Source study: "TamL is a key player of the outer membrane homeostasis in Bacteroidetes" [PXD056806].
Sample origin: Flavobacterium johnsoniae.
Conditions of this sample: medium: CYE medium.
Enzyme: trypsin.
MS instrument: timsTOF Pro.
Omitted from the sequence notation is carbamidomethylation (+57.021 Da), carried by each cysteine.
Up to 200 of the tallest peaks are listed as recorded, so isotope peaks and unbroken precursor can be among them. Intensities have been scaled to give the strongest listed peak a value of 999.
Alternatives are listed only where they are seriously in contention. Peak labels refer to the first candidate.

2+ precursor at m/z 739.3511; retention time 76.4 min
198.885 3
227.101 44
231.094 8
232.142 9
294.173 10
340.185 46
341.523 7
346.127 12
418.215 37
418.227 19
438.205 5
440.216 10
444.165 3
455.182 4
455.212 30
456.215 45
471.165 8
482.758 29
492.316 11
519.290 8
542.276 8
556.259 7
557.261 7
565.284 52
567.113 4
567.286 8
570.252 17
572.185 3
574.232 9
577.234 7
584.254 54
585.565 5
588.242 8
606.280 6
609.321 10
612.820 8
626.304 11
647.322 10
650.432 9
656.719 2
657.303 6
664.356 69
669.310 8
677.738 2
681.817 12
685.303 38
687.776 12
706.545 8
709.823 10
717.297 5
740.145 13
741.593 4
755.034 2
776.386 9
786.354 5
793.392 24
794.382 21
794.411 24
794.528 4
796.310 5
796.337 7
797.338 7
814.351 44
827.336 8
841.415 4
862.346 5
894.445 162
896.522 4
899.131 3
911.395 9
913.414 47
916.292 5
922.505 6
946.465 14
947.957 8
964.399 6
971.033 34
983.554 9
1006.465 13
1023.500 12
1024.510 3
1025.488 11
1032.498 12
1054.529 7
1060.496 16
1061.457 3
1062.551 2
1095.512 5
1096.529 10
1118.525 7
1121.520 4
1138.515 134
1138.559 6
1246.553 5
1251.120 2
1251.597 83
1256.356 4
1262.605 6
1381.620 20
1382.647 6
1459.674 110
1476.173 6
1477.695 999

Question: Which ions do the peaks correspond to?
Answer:
mz,ion
227.101,b2
232.142,y2
340.185,b3
346.127,DET internal
418.215,y3
455.212,b4
556.259,a5
565.284,y4
584.254,b5
626.304,y10(2+)
647.322,y5-NH3
657.303,a6
664.356,y5
681.817,y11-H2O(2+)
685.303,b6
776.386,y6-NH3
786.354,a7
793.392,y6
796.337,b7-H2O
797.338,b7-H2O iso1
814.351,b7
894.445,y7
913.414,b8
1006.465,y8-NH3
1023.500,y8
1024.510,y8 iso1
1060.496,b9
1138.515,y9
1246.553,b10
1251.597,y10
1477.695,p

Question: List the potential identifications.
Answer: PEIDETEVFWGR
Reliability: almost certain, 99%
Other candidates: none in contention

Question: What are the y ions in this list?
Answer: y2, y3, y4, y5, y6, y7, y8, y9 and y10.

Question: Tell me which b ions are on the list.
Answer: b2, b3, b4, b5, b6, b7, b8, b9 and b10.